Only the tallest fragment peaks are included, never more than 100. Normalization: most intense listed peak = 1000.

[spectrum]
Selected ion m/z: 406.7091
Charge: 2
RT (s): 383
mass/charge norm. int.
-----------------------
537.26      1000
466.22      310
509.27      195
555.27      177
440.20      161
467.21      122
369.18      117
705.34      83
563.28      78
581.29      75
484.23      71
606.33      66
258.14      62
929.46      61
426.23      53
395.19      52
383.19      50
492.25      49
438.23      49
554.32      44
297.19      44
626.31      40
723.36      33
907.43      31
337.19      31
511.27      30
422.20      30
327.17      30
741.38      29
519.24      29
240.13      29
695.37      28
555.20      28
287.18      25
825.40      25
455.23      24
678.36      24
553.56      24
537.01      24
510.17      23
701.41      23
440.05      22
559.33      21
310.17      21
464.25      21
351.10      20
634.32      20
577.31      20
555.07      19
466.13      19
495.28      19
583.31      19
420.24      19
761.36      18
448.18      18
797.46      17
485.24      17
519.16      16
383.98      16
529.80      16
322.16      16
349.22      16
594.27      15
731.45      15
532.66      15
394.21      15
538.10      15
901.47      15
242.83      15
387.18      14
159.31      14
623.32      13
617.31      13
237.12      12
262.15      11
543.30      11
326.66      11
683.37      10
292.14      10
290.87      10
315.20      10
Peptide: APAEPAASV, probability 0.55 / EKEPAAPA, probability 0.20
More than one peptide fits the precursor and some of the fragments.
Matched peaks (first sequence):
mz,ion
240.13,b3
258.14,y3-H2O
369.18,b4
395.19,int PAEP
426.23,y5-H2O
466.22,b5
509.27,a6
537.26,b6
555.27,y6-H2O
626.31,y7-H2O
723.36,y8-H2O
741.38,y8

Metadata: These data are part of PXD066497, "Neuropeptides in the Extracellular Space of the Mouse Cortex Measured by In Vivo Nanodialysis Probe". The biological source of the sample is Mus musculus. The samples were not digested with a protease. The instrument used was timsTOF Pro.